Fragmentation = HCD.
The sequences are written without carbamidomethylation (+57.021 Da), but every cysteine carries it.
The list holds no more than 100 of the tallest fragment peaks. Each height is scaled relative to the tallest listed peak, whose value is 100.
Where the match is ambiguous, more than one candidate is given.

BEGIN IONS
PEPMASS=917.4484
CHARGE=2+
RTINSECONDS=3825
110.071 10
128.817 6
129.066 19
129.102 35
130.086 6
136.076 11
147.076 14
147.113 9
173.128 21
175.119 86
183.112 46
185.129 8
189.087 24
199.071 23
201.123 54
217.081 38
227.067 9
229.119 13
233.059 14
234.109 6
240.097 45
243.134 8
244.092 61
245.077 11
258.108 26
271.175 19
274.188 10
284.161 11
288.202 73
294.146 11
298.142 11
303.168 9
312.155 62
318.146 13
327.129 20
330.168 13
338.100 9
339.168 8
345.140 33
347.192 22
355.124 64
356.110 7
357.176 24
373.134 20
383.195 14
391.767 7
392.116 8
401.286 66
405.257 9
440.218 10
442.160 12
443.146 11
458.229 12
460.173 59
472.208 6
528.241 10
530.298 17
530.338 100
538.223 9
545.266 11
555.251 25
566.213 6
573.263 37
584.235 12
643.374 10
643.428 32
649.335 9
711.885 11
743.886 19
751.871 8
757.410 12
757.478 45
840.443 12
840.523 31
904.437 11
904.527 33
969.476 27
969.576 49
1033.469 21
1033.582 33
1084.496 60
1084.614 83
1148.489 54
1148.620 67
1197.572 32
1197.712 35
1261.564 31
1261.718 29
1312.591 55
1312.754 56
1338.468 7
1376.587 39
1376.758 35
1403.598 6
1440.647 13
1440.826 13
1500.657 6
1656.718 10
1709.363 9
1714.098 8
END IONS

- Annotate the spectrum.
  m/z 175.119: y1+
m/z 288.202: y2+
m/z 401.286: y3+
m/z 201.123: b2+
m/z 330.168: b3+
m/z 458.229: b4+
m/z 271.175: y2-NH3+
m/z 183.112: b2-H2O+
m/z 312.155: b3-H2O+
m/z 440.218: b4-H2O+
m/z 173.128: a2+
m/z 327.129: int(SEQ-H2O)
m/z 345.140: int(SEQ)
m/z 355.124: int(EQD-H2O)
m/z 357.176: int(QDL)
m/z 373.134: int(EQD)

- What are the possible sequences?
  ISEQDLDEM(ox)NIEIIR, 0.99

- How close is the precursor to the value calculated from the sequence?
  Against the calculated m/z of 917.4486, the error is -0.2 ppm.

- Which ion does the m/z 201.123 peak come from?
  At m/z 201.123 the ion is b2+, which denotes the first 2 residues (IS), charge 1+.

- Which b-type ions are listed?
  b2, b3 and b4.